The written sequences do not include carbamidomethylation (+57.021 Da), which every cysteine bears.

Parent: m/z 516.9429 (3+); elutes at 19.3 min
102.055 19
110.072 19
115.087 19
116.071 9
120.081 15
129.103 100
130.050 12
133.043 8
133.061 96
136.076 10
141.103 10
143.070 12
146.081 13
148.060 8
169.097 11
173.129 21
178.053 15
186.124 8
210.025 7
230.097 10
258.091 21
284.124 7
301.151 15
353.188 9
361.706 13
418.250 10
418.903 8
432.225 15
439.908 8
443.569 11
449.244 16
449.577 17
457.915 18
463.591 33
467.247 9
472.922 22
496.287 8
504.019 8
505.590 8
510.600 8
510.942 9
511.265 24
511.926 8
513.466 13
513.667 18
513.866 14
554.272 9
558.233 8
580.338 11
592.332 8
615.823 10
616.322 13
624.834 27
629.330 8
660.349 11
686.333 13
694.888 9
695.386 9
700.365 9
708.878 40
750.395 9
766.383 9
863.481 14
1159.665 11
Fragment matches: 133.061 y1, 301.151 y3, 558.233 y5, 686.333 y6, 629.330 y11^2+, 750.395 b6, 863.481 b7, 496.287 b8^2+, 624.834 b10^2+, 708.878 b12^2+, 284.124 y3-NH3, 615.823 b10-H2O^2+, 616.322 b10-NH3^2+, 700.365 b12-NH3^2+, 510.942 p-H2O^3+, 511.265 p-NH3^3+, 133.043 imm. C(cam), 136.076 imm. Y
Ranking:
#1 KYKCGLIKPCPAN [99%]
Modifications: only the fixed ones | Elemental formula: C68H113N19O18S2 | Explained intensity: 33% | Protein: Protein FAM3D (FAM3D, Q96BQ1) | Species: Homo sapiens | Observed mass: 1547.807 Da

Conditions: In terms of species, the sample is from Homo sapiens. The sample: genotype: wild type. These are peptides measured without any protease digest. MS instrument: Orbitrap Exploris 480.